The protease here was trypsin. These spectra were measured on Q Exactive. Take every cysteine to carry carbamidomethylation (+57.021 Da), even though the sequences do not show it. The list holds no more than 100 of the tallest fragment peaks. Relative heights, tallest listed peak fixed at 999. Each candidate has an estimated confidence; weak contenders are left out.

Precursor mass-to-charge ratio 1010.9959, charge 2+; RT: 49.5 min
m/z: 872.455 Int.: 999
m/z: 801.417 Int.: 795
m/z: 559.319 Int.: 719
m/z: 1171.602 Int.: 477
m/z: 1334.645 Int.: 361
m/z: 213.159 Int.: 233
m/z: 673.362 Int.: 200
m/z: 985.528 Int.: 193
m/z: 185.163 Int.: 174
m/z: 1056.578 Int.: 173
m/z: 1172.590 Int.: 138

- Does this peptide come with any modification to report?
  Modifications to report: none.

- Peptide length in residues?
  Residues: 19.

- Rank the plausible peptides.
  {"VLTDEEYDALAGANPTVSR": "99%"}

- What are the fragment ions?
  {"559.32": "y5", "673.36": "y6", "801.42": "y8", "872.46": "y9", "985.53": "y10", "1056.58": "y11", "1171.60": "y12", "213.16": "b2", "185.16": "a2"}